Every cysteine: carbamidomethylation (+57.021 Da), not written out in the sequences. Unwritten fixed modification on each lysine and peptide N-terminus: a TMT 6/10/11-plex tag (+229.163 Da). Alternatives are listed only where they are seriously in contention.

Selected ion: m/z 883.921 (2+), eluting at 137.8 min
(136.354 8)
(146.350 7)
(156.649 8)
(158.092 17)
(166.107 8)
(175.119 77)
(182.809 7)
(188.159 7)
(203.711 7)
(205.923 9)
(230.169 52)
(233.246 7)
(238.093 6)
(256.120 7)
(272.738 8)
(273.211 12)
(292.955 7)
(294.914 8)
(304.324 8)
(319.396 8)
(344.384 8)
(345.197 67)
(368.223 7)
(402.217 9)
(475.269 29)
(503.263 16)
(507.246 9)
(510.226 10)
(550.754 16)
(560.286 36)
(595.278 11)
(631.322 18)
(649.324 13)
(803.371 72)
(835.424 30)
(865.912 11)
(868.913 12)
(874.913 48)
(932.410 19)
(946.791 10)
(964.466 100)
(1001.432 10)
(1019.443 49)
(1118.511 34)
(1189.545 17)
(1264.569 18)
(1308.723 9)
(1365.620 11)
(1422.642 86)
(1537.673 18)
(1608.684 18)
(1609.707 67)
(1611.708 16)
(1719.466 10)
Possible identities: {"DGTGAGDESVAASSSAR": "99%"}
Modified residues: only the fixed ones | Molecular formula: C66[13C]4H116N21[15N]O31 | Theoretical neutral mass: 1765.8281 Da | Backbone bonds with an ion: 12 of 16 | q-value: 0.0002 | Taxon: Chlamydomonas reinhardtii | Stretches of unproven order: G6-D7, S13-A16
Identified fragments: 158.09 y(1)-17, 175.12 y(1), 230.17 whole tag, 345.20 b(1), 402.22 b(2), 475.27 a(3), 503.26 b(3), 507.25 y(5), 560.29 b(4), 595.28 y(13)-18^2, 631.32 b(5), 649.32 y(7), 803.37 b(7), 835.42 y(9), 874.91 precursor-18^2, 932.41 b(8), 964.47 y(10), 1001.43 b(9)-18, 1019.44 b(9), 1118.51 b(10), 1189.55 b(11), 1264.57 y(14), 1365.62 y(15), 1422.64 y(16)

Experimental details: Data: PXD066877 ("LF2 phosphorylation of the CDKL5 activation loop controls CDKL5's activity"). The sample analysed here came from Chlamydomonas reinhardtii. Conditions of this sample: method: TMT 6-plex, Q Exactive Plus. For digestion, trypsin was used. Ions fragmented via HCD.